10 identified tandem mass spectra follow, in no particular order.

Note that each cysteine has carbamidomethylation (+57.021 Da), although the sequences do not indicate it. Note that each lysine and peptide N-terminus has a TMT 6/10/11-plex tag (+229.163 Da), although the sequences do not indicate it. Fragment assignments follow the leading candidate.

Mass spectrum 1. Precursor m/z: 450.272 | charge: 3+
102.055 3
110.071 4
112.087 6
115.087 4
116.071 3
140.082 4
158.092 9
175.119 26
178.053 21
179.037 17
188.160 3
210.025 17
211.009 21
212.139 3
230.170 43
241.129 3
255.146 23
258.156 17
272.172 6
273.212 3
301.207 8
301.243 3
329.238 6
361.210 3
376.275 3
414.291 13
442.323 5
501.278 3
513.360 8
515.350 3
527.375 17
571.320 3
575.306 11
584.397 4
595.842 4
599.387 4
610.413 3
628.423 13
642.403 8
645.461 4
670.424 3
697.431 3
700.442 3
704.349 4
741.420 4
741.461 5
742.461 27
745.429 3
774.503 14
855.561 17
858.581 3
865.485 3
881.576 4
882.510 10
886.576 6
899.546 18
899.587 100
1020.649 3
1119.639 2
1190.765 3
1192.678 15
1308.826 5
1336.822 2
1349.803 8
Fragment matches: cleaved tag at 230.170, y(1) at 175.119, y(4) at 774.503, b(3) at 575.306, y(1)-NH3 at 158.092, imm R-NH3 at 112.087, b(4) at 704.349, y(3) at 645.461, b(1) at 361.210, imm E at 102.055, y(2)-NH3 at 515.350
Best candidate: MVDELKR
Conf.: 90%
Close rivals: n/a
Molecular formula: C53[13C]8H107N13[15N]2O16S
Backbone bonds with an ion: 4 of 6
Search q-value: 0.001

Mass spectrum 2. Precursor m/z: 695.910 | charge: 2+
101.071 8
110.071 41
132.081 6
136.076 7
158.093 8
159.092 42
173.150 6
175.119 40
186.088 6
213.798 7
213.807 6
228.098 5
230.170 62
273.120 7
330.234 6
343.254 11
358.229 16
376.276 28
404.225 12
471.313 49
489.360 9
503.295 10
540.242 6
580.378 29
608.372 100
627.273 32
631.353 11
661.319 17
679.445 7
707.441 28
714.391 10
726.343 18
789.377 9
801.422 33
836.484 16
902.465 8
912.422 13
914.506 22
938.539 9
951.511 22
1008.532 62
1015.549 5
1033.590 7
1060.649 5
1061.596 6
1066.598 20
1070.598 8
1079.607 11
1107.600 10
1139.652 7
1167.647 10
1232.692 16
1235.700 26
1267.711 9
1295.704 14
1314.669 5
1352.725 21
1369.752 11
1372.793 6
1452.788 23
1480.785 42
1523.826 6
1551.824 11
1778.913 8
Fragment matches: cleaved tag at 230.170, y(1) at 376.276, b(4) at 661.319, b(1) at 358.229, y(2) at 489.360, b(5) at 789.377, b(6) at 902.465, imm Q at 101.071, y(7) at 1033.590, a(1) at 330.234, b(7) at 1015.549
Best candidate: QMGDQLIK
Conf.: 90%
Close rivals: n/a
Molecular formula: C55[13C]8H109N13[15N]2O17S
Backbone bonds with an ion: 5 of 7
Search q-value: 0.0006

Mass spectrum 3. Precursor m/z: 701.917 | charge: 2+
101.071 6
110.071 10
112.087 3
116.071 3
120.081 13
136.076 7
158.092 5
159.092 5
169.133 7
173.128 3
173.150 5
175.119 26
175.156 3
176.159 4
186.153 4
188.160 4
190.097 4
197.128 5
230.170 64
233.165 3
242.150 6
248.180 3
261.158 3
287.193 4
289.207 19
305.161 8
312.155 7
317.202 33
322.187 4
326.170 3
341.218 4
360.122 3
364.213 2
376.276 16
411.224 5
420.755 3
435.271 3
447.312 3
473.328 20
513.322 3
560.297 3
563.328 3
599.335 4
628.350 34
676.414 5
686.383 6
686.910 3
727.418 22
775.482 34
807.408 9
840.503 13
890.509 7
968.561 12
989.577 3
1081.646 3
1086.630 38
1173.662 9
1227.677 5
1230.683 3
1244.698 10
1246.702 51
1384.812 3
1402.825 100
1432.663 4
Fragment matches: parent at 1402.825, cleaved tag at 230.170, y(9) at 1086.630, b(4) at 628.350, y(6) at 775.482, b(1) at 317.202, y(1) at 175.119, b(5) at 727.418, a(1) at 289.207, imm F at 120.081, b(6) at 840.503, b(7) at 968.561, y(2)-NH3 at 305.161, internal-PVD at 312.155, internal-PV-CO at 169.133, y(7) at 890.509, imm Q at 101.071, internal-LQ at 242.150, y(1)-NH3 at 158.092, internal-PV at 197.128, internal-PVDV at 411.224, y(5) at 676.414, internal-VLQ at 341.218, y(2) at 322.187, y(3) at 435.271, y(8) at 989.577, b(8) at 1081.646, y(4) at 563.328, b(3) at 513.322, imm R-NH3 at 112.087, internal-IF-CO at 233.165, internal-IF at 261.158
Best candidate: SPVDVLQIFR
Conf.: 99%
Close rivals: n/a
Molecular formula: C62[13C]4H108N15[15N]O17
Backbone bonds with an ion: 9 of 9
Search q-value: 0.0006

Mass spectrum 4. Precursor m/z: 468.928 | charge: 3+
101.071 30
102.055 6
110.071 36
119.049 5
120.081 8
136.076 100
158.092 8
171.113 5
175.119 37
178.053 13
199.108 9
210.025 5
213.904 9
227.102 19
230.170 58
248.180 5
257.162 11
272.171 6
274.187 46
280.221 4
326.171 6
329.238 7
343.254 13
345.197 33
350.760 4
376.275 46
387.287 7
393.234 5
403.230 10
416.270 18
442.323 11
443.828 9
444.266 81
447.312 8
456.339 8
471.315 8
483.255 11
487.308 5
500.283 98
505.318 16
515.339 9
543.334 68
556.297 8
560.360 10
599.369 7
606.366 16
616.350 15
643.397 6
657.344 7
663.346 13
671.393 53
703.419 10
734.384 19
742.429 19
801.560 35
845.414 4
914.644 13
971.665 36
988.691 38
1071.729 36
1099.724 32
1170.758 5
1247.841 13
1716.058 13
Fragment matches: imm Y at 136.076, y(4) at 500.283, b(2) at 444.266, b(3) at 543.334, cleaved tag at 230.170, b(4) at 671.393, y(2) at 274.187, y(1) at 175.119, b(1) at 345.197, imm Q at 101.071, internal-PE at 227.102, b(5) at 742.429, y(6) at 734.384, a(2) at 416.270, y(5) at 663.346, y(4)-NH3 at 483.255, y(2)-NH3 at 257.162, y(3) at 403.230, a(3) at 515.339, internal-PE-CO at 199.108, y(1)-NH3 at 158.092, internal-PEV at 326.171, a(4) at 643.397, imm E at 102.055, y(7)-NH3 at 845.414
Best candidate: DVVQAYPEVR
Conf.: 99%
Close rivals: n/a
Molecular formula: C60[13C]4H102N15[15N]O19
Backbone bonds with an ion: 9 of 9
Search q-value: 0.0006

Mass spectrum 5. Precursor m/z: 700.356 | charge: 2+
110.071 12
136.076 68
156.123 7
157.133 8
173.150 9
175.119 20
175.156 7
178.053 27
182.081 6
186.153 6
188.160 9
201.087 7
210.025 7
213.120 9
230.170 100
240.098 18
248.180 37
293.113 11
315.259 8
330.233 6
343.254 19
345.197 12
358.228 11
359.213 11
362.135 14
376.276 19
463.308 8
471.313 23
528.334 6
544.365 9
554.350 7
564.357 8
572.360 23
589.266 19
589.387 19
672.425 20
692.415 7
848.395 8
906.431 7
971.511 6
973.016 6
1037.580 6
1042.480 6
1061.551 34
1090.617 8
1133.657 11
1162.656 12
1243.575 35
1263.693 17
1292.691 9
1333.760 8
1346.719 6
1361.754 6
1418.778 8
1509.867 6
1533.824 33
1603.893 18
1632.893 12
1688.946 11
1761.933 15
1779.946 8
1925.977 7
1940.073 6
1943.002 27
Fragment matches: cleaved tag at 230.170, imm Y at 136.076, b(2) at 471.313, y(1) at 175.119, b(1) at 358.228, b(5) at 848.395, y(8) at 1042.480, a(1) at 330.233
Best candidate: QLCGCYLTR
Conf.: 90%
Close rivals: n/a
Molecular formula: C56[13C]4H99N16[15N]O17S2
Backbone bonds with an ion: 4 of 8
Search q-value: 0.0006

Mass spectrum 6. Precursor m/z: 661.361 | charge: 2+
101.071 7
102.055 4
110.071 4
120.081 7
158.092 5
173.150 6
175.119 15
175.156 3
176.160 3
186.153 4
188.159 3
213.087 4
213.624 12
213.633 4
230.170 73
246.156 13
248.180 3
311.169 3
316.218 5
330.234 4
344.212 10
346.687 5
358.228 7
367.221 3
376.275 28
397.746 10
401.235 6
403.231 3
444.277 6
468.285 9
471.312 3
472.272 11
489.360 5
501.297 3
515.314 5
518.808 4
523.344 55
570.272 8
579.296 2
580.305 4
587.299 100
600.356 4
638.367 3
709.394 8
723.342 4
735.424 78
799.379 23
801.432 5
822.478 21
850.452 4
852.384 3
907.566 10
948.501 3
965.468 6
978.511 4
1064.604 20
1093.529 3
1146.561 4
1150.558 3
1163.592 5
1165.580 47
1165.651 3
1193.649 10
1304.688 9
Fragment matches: b(4) at 587.299, y(4) at 735.424, cleaved tag at 230.170, y(2) at 523.344, y(1) at 376.275, b(6) at 799.379, b(3) at 472.272, b(1) at 344.212, b(4)-NH3 at 570.272, imm F at 120.081, b(2) at 401.235, a(3) at 444.277, a(1) at 316.218, y(5) at 850.452, internal-DP at 213.087, y(7) at 978.511, y(3) at 638.367
Best candidate: NGADPDFK
Conf.: 99%
Close rivals: n/a
Molecular formula: C53[13C]8H94N12[15N]2O18
Backbone bonds with an ion: 7 of 7
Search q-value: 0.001

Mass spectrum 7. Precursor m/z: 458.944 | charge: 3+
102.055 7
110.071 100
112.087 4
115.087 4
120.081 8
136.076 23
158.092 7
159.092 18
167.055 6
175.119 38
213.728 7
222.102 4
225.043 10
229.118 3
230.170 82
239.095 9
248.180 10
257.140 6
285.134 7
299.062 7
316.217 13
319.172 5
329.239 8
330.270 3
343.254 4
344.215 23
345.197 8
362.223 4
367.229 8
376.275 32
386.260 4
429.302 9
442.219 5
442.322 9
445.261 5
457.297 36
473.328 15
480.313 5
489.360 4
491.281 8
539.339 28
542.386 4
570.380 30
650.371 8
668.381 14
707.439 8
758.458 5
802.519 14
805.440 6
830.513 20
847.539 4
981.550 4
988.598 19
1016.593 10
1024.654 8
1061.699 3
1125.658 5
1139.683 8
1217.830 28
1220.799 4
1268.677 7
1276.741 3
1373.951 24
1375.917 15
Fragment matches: imm H at 110.071, cleaved tag at 230.170, b(2) at 457.297, y(1) at 376.275, b(3) at 570.380, y(2) at 539.339, b(1) at 344.215, imm Y at 136.076, y(3) at 668.381, a(1) at 316.217, a(2) at 429.302, b(4) at 707.439, y(3)-H2O at 650.371, imm E at 102.055, y(4) at 805.440, a(3) at 542.386
Best candidate: NLLHEYK
Conf.: 99%
Close rivals: n/a
Molecular formula: C58[13C]8H105N13[15N]2O16
Backbone bonds with an ion: 6 of 6
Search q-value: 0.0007

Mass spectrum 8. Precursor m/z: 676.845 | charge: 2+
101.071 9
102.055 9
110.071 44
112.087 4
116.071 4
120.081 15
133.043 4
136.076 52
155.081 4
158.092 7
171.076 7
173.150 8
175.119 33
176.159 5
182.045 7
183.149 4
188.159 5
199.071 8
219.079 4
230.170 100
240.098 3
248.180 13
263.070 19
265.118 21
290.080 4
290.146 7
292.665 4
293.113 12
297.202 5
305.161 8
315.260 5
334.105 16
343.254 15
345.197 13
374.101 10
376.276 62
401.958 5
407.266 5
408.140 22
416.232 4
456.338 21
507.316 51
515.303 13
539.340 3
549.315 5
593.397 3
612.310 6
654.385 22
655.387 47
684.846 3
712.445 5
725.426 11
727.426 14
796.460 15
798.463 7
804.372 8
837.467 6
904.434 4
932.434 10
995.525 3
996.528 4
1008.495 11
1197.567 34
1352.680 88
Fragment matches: cleaved tag at 230.170, parent at 1352.680, y(1) at 175.119, imm F at 120.081, b(1) at 345.197, b(3) at 515.303, y(8) at 1008.495, b(6) at 932.434, imm E at 102.055, imm Q at 101.071, b(5) at 804.372, y(2)-NH3 at 305.161, y(1)-NH3 at 158.092, y(4) at 549.315, imm R-NH3 at 112.087, imm C(cam) at 133.043, a(6) at 904.434, b(2) at 416.232
Best candidate: DAVCEQVFR
Conf.: 90%
Close rivals: n/a
Molecular formula: C55[13C]4H94N15[15N]O18S
Backbone bonds with an ion: 6 of 8
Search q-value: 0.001

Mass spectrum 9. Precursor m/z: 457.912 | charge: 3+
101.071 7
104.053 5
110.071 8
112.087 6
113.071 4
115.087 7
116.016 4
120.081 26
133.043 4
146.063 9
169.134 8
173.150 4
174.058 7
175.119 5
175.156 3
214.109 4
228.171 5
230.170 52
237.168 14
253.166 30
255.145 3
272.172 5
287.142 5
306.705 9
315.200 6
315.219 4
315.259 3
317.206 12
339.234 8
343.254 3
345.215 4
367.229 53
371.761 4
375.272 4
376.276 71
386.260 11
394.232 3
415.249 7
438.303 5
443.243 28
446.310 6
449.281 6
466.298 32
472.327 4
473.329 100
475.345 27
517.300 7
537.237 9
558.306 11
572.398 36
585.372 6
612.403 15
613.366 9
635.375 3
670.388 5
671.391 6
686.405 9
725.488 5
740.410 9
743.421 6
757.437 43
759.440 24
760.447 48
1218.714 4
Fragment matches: y(1) at 376.276, cleaved tag at 230.170, y(2) at 475.345, b(2) at 537.237, imm M at 104.053, imm C(cam) at 133.043, y(3) at 635.375
Best candidate: M(ox)CLSCVK
Conf.: 90%
Close rivals: n/a
Molecular formula: C51[13C]8H104N12[15N]2O16S3
Backbone bonds with an ion: 4 of 6
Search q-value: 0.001

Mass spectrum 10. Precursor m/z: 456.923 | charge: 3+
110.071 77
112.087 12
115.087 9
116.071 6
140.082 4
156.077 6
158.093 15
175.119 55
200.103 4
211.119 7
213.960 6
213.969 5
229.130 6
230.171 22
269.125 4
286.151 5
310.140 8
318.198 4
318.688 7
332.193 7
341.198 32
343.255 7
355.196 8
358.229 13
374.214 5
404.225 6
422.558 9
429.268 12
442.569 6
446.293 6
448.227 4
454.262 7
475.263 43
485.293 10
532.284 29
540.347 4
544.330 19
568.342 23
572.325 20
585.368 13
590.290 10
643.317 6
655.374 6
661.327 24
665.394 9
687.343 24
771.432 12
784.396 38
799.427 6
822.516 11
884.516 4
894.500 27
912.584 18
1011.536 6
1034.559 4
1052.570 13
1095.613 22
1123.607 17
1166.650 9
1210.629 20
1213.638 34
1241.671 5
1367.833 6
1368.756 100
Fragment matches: parent at 1368.756, y(1) at 175.119, y(5) at 475.263, y(8) at 784.396, b(6) at 894.500, y(7) at 687.343, b(3)-NH3 at 568.342, cleaved tag at 230.171, a(9) at 1095.613, b(9) at 1123.607, y(1)-NH3 at 158.093, b(3) at 585.368, b(1) at 358.229, b(8) at 1052.570, imm R-NH3 at 112.087, b(2) at 429.268, y(6) at 590.290, b(4)-NH3 at 665.394, internal-PPD at 310.140, y(4) at 404.225, y(2)-NH3 at 229.130, y(10) at 1011.536, b(8)-H2O at 1034.559
Best candidate: QARPPDASAAR
Conf.: 99%
Close rivals: n/a
Molecular formula: C54[13C]4H98N19[15N]O18
Backbone bonds with an ion: 10 of 10
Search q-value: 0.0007

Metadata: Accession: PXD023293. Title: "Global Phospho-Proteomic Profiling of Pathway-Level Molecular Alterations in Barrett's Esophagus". Sample from Homo sapiens. Proteolysis was carried out with trypsin. MS used: Q Exactive HF-X. These are deconvoluted peaks, so an ion of higher charge, the precursor included, can appear at its 1+ m/z.